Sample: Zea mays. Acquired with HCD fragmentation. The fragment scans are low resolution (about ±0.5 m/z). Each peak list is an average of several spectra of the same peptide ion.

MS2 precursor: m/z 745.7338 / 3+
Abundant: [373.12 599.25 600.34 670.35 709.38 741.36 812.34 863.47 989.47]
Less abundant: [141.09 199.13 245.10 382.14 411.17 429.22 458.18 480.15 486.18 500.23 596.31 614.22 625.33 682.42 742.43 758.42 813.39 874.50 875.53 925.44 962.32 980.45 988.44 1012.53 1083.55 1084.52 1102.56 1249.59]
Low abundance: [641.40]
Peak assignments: y3 at 373.12, y5 at 599.25, y6 at 670.35, y7 at 741.36, y8 at 812.34, y9 at 925.44, y10 at 1012.53, y11 at 1083.55, y20++ at 962.32, b21++ at 980.45, y5 iso1 at 600.34, y7 iso1 at 742.43, y8 iso1 at 813.39, y11 iso1 at 1084.52
ID: NVVLPTGGDVSIASIAAAPEPEK
Confidence: probable
PTMs: none; Formula: C98H163N25O34; Calculated mass: 2234.1794 Da; Intensity explained: 52%; Order taken from the database: N1-V3, L4-I12, P19-E20, E22-K23